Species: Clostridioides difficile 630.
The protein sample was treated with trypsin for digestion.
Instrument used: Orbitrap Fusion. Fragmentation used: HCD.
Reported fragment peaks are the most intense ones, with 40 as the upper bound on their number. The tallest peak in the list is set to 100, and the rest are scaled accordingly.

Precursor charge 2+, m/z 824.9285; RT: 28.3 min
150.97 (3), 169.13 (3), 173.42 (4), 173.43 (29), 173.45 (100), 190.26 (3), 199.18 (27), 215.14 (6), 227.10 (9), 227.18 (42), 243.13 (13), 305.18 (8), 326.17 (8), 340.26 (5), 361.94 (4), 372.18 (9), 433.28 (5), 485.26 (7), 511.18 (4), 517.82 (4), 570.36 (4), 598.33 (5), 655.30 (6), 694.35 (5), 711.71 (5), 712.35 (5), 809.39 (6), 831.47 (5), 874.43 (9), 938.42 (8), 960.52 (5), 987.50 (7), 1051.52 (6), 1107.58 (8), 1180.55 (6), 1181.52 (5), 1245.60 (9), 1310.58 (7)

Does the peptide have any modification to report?
Yes. Modification(s): oxidation on M10.

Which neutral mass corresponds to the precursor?
A neutral mass of 1647.842 Da follows from (m/z − 1.00728) × 2.

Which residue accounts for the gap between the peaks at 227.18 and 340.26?
Spacing 113.08 -> leucine or isoleucine (L/I), residue mass 113.08.

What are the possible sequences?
{"LLIEELEDNM(ox)KTGK": 0.99}

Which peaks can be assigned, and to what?
199.18 (a2), 227.18 (b2), 305.18 (y3), 340.26 (b3), 372.18 (int(IEE)), 433.28 (y4), 485.26 (int(LIEE)), 655.30 (y11 2+), 694.35 (y6), 809.39 (y7), 874.43 (y8-CH4SO), 938.42 (y8), 987.50 (y9-CH4SO), 1051.52 (y9), 1180.55 (y10), 1245.60 (y11-CH4SO)

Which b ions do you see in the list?
b2 and b3.